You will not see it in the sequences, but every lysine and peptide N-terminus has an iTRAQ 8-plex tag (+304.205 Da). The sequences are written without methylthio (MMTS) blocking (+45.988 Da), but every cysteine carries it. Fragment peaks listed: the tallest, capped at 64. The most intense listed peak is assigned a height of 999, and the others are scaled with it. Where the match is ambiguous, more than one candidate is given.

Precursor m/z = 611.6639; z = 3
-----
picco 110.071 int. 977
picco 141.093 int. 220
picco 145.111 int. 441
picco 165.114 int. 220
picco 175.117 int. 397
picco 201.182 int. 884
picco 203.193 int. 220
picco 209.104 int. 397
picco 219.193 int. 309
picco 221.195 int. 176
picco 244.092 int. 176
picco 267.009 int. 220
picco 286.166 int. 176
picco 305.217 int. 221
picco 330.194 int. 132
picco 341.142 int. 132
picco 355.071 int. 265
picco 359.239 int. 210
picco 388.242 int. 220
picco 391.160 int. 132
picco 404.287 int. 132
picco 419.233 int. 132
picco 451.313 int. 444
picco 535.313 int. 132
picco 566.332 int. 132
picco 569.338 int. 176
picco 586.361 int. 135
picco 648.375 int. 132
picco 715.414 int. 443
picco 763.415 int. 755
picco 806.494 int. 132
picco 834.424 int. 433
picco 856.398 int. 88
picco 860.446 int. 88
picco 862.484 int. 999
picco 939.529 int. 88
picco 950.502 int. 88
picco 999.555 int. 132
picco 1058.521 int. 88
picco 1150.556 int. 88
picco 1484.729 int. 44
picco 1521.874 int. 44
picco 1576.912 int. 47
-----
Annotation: 175.12 = y1 +R, 359.24 = y3 +LA, 586.36 = y5 +NL, 715.41 = y6 +E, 862.48 = y7 +F, 999.56 = y8 +H, 535.31 = b2 +TE, 648.38 = b3 +L, 763.42 = b4 +D, 569.34 = y5-NH3, 209.10 = AH internal, 244.09 = EN internal, 391.16 = FEN internal, 110.07 = H immonium
Best hit: TELDAHFENLLAR [very strong]
Modified residues: only the fixed ones
Precursor error: -2.0 ppm
Explained intensity: 47%
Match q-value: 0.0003
Protein match: Endophilin-B2 (SH3GLB2, Q9NR46)
Position in protein: 33-45
Precursor neutral mass: 1831.970 Da
Order not fixed by the main ion series: T1-E2, N9-L10, L11-A12

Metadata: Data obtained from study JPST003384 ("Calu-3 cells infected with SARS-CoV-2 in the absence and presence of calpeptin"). Sample organism: Homo sapiens. Cell lysate proteins digested and fractionated (apparently cation exchange, CEX fractions); 85 min LC gradient on a TripleTOF 5600. Experimental condition: strain: Calu-3; material: cells. The enzyme used for digestion was trypsin. The mass spectrometer used for acquisition was TripleTOF 5600.